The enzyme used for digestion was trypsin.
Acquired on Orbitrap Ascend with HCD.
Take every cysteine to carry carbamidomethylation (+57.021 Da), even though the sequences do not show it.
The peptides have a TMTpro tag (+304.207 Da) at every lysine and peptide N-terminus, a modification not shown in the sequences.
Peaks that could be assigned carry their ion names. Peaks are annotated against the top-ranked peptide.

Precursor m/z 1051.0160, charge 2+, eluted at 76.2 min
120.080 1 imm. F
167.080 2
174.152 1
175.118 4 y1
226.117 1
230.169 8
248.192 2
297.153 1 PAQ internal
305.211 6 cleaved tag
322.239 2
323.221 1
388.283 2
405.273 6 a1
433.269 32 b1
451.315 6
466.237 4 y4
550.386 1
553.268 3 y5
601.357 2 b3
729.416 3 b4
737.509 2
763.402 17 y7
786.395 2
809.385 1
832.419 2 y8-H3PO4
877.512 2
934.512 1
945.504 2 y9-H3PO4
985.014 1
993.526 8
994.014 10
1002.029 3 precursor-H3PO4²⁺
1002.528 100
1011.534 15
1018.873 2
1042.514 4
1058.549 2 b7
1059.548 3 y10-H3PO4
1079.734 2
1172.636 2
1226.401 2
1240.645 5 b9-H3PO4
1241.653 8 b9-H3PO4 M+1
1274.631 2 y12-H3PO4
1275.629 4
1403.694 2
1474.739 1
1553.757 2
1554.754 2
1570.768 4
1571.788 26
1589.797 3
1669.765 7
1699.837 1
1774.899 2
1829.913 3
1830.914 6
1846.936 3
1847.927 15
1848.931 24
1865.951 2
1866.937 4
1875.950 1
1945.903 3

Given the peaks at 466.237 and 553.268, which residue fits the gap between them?
Peak-to-peak difference 87.031; matches serine (S), residue mass 87.032.

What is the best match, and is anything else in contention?
QPAQSQNLS[Phospho]PLSGFSR
Est. probability: 99%
Other contenders: -

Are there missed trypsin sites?
No missed sites.